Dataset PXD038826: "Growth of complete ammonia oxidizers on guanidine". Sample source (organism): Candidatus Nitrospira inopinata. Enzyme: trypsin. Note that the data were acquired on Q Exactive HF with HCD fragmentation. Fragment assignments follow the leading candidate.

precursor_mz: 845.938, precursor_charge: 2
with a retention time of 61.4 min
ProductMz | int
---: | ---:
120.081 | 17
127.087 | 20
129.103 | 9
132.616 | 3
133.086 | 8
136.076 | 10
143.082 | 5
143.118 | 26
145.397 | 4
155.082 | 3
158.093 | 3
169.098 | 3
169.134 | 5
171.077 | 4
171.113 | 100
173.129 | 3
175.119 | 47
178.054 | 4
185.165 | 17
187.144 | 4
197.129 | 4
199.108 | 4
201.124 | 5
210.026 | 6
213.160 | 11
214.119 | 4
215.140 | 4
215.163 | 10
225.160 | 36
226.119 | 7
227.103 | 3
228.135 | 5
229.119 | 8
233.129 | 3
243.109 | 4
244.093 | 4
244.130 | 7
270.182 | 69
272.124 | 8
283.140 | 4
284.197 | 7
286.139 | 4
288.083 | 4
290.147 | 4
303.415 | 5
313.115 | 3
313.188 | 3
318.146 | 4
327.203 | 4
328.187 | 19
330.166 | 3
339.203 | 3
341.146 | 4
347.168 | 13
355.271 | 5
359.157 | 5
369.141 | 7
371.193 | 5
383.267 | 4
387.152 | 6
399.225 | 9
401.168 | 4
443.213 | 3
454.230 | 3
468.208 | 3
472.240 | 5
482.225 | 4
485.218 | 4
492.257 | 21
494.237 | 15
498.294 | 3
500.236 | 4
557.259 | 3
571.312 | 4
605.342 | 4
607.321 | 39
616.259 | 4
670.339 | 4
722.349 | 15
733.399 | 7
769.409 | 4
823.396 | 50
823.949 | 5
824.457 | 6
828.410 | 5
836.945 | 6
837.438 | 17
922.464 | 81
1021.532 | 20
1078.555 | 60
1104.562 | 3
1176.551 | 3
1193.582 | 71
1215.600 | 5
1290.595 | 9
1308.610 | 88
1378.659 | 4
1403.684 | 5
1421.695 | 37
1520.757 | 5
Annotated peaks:
- 120.08: imm. F
- 143.12: a(2)
- 158.09: y(1)-17
- 171.11: b(2)
- 173.13: internal-VT-28
- 175.12: y(1)
- 185.17: internal-VL-28
- 201.12: internal-VT
- 213.16: internal-VL
- 229.12: internal-LD
- 270.18: b(3)
- 272.12: internal-N(+0.98)GV
- 284.20: internal-AVL
- 288.08: internal-DN(+0.98)G
- 290.15: y(2)
- 328.19: internal-VLD
- 330.17: internal-TDL
- 347.17: y(3)
- 355.27: a(4)
- 371.19: internal-N(+0.98)GVV
- 383.27: b(4)
- 387.15: internal-DN(+0.98)GV
- 399.23: internal-AVLD
- 401.17: internal-LDN(+0.98)G
- 443.21: internal-VLDN(+0.98)
- 494.24: y(4)
- 498.29: b(5)
- 607.32: y(5)
- 670.34: b(7)
- 722.35: y(6)
- 769.41: b(8)
- 823.40: y(7)
- 922.46: y(8)
- 1021.53: y(9)
- 1078.56: y(10)
- 1176.55: y(11)-17
- 1193.58: y(11)
- 1290.60: y(12)-18
- 1308.61: y(12)
- 1403.68: y(13)-18
- 1421.70: y(13)
- 1520.76: y(14)
Proposed sequence: VAVLDN(+0.98)GVVTDLFGDR, 0.99
PTMs: deamidation on N6; Elemental formula: C74H119N19O26; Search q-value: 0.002; Species: Candidatus Nitrospira; Order not fixed by the main ion series: V1-A2